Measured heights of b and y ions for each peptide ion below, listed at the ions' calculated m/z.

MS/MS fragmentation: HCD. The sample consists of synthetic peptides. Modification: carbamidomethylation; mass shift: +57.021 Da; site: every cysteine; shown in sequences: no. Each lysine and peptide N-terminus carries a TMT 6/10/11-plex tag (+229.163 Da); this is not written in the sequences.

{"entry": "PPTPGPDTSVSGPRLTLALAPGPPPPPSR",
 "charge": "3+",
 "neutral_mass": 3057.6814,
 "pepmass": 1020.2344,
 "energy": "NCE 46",
 "msms": [[1370.779, 7, "y14"], [1269.731, 13, "y13"], [1267.690, 7, "y26 2+"], [1265.657, 7, "b11"], [1178.625, 9, "b10"], [1156.647, 23, "y12"], [1085.610, 15, "y11"], [1084.613, 18, "y22 2+"], [1044.089, 18, "b19 2+"], [987.547, 19, "b18 2+"], [972.526, 24, "y10"], [952.028, 9, "b17 2+"], [901.489, 63, "y9"], [897.523, 5, "y18 2+"], [891.477, 25, "b7"], [804.436, 14, "y8"], [747.415, 38, "y7"], [679.398, 21, "b5"], [650.362, 51, "y6"], [635.369, 6, "y13 2+"], [553.309, 68, "y5"], [525.323, 100, "b3"], [456.257, 60, "y4"], [424.276, 8, "b2"], [359.204, 21, "y3"], [327.223, 19, "b1"], [325.685, 6, "y6 2+"], [277.158, 5, "y5 2+"], [175.119, 88, "y1"]]}

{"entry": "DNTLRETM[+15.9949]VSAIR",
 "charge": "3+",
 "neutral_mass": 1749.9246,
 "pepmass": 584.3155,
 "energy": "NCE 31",
 "msms": [[922.466, 9, "y8"], [793.424, 15, "y7"], [788.914, 47, "b12 2+"], [732.372, 79, "b11 2+"], [703.875, 34, "y12 2+"], [696.853, 23, "b10 2+"], [692.376, 13, "y6"], [673.372, 19, "b4"], [653.337, 19, "b9 2+"], [603.803, 8, "b8 2+"], [560.288, 36, "b3"], [545.341, 25, "y5"], [479.761, 15, "b6 2+"], [459.240, 17, "b2"], [446.272, 32, "y4"], [415.240, 28, "b5 2+"], [397.215, 4, "y7 2+"], [359.240, 6, "y3"], [345.197, 32, "b1"], [288.203, 9, "y2"], [175.119, 100, "y1"]]}

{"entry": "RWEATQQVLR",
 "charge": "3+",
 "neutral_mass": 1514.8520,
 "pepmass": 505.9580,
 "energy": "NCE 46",
 "msms": [[1130.595, 5, "y9"], [1129.595, 2, "b7"], [1001.537, 8, "b6"], [944.516, 7, "y8"], [873.478, 6, "b5"], [815.473, 9, "y7"], [772.430, 6, "b4"], [744.436, 14, "y6"], [701.393, 10, "b3"], [643.389, 12, "y5"], [572.351, 3, "b2"], [565.801, 8, "y9 2+"], [565.301, 9, "b7 2+"], [515.330, 18, "y4"], [501.272, 31, "b6 2+"], [437.243, 17, "b5 2+"], [387.271, 20, "y3"], [386.719, 9, "b4 2+"], [386.271, 18, "b1"], [372.722, 10, "y6 2+"], [351.200, 30, "b3 2+"], [288.203, 22, "y2"], [286.679, 3, "b2 2+"], [194.139, 3, "y3 2+"], [193.639, 15, "b1 2+"], [175.119, 100, "y1"]]}

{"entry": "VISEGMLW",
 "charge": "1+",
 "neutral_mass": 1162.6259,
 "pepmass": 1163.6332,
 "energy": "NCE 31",
 "msms": [[959.543, 64, "b7"], [846.459, 100, "b6"], [715.419, 60, "b5"], [658.397, 37, "b4"], [529.355, 22, "b3"], [442.323, 44, "b2"], [329.239, 53, "b1"], [318.181, 3, "y2"], [205.097, 2, "y1"]]}

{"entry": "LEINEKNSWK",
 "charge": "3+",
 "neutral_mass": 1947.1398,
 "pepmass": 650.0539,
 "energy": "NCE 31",
 "msms": [[803.454, 1, "y9 2+"], [650.387, 100, "b7 2+"], [649.387, 7, "y3"], [560.848, 1, "y5 2+"]]}

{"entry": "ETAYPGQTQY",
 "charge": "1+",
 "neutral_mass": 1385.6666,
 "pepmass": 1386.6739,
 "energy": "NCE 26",
 "msms": [[1205.600, 19, "b9"], [1077.541, 18, "b8"], [1028.468, 3, "y9"], [976.494, 27, "b7"], [856.384, 17, "y7"], [848.435, 7, "b6"], [791.414, 4, "b5"], [694.361, 100, "b4"], [693.320, 65, "y6"], [531.298, 22, "b3"], [460.260, 5, "b2"], [359.213, 4, "b1"]]}

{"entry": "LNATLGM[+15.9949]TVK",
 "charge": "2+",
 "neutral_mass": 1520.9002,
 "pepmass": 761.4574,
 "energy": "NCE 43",
 "msms": [[1065.618, 2, "y8"], [799.488, 30, "b6"], [780.449, 2, "y5"], [742.466, 32, "b5"], [629.382, 75, "b4"], [576.392, 34, "y3"], [528.334, 57, "b3"], [475.344, 95, "y2"], [457.297, 78, "b2"], [376.276, 100, "y1"], [343.254, 79, "b1"]]}

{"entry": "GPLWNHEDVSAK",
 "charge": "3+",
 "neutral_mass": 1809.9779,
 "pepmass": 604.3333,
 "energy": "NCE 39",
 "msms": [[1128.585, 1, "y8"], [1014.542, 4, "y7"], [934.510, 3, "b6"], [877.483, 33, "y6"], [797.451, 100, "b5"], [762.904, 1, "y11 2+"], [748.440, 68, "y5"], [683.408, 44, "b4"], [682.843, 3, "b10 2+"], [639.327, 4, "b9 2+"], [633.413, 50, "y4"], [589.793, 62, "b8 2+"], [564.796, 2, "y8 2+"], [534.345, 99, "y3"], [532.280, 28, "b7 2+"], [507.775, 12, "y7 2+"], [497.328, 61, "b3"], [467.758, 29, "b6 2+"], [447.313, 37, "y2"], [384.244, 4, "b2"], [376.276, 39, "y1"], [287.192, 12, "b1"]]}

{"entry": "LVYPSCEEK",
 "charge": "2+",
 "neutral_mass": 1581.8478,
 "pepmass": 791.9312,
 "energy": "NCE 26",
 "msms": [[1240.608, 34, "y8"], [1207.587, 9, "b8"], [1141.540, 52, "y7"], [1078.544, 6, "b7"], [978.476, 100, "y6"], [949.501, 1, "b6"], [881.424, 7, "y5"], [794.392, 4, "y4"], [789.471, 2, "b5"], [702.439, 2, "b4"], [634.361, 4, "y3"], [605.386, 70, "b3"], [571.273, 5, "y7 2+"], [505.318, 12, "y2"], [489.742, 6, "y6 2+"], [442.323, 66, "b2"], [376.276, 20, "y1"], [343.254, 48, "b1"]]}

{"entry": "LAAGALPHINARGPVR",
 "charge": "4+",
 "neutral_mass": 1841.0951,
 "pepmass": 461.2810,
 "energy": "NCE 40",
 "msms": [[882.527, 3, "y8"], [769.443, 3, "y7"], [726.471, 7, "b6"], [679.394, 1, "y13 2+"], [613.387, 60, "b5"], [558.823, 49, "y10 2+"], [542.350, 100, "b4"], [510.297, 37, "y9 2+"], [485.328, 25, "b3"], [441.767, 28, "y8 2+"], [428.262, 12, "y4"], [414.291, 26, "b2"], [385.225, 7, "y7 2+"], [372.884, 3, "y10 3+"], [371.240, 2, "y3"], [343.254, 20, "b1"], [340.533, 14, "y9 3+"], [328.204, 1, "y6 2+"], [175.119, 26, "y1"]]}

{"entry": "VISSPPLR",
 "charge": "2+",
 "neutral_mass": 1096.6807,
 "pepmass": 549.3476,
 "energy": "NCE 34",
 "msms": [[923.576, 17, "b7"], [810.492, 1, "b6"], [769.457, 47, "y7"], [713.440, 2, "b5"], [656.373, 25, "y6"], [616.387, 78, "b4"], [569.341, 10, "y5"], [529.355, 22, "b3"], [482.309, 25, "y4"], [442.323, 24, "b2"], [385.256, 3, "y3"], [329.239, 72, "b1"], [288.203, 1, "y2"], [175.119, 100, "y1"]]}

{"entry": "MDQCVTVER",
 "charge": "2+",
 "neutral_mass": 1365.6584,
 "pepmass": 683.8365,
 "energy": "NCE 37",
 "msms": [[1192.554, 28, "b8"], [1063.511, 13, "b7"], [1006.462, 31, "y8"], [964.443, 38, "b6"], [891.435, 79, "y7"], [863.395, 30, "b5"], [764.327, 50, "b4"], [763.377, 12, "y6"], [604.296, 27, "b3"], [603.346, 8, "y5"], [504.278, 11, "y4"], [476.238, 73, "b2"], [403.230, 7, "y3"], [361.211, 21, "b1"], [304.162, 9, "y2"], [175.119, 100, "y1"]]}